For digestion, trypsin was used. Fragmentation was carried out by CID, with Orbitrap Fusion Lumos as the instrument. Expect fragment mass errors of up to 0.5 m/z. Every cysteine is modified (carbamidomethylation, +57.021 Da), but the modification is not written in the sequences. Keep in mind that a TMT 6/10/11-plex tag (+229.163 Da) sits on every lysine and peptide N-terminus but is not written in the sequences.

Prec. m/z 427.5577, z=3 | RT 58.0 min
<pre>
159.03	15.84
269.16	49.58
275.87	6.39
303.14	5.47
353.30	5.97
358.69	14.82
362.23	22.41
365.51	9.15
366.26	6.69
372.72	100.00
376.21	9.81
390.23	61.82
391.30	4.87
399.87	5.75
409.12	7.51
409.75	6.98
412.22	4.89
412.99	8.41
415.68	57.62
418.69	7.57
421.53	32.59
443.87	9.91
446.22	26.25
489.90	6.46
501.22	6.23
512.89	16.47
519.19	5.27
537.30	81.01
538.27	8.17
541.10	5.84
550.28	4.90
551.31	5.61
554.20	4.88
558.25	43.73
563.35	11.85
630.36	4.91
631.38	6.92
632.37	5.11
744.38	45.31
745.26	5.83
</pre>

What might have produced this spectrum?
* AEAGWFSQR: 99%

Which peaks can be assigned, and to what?
303.14 is y(2)+ | 390.23 is y(3)+ | 537.30 is y(4)+ | 269.16 is y(4)++ | 362.23 is y(5)++ | 501.22 is b(3)+ | 558.25 is b(4)+ | 744.38 is b(5)+ | 372.72 is b(5)++ | 446.22 is b(6)++ | 489.90 is b(7)++ | 412.22 is b(2)-H2O+ | 421.53 is parent-H2O+++ | 159.03 is W immonium | 391.30 is y(3)+ M+1 | 538.27 is y(4)+ M+1 | 745.26 is b(5)+ M+1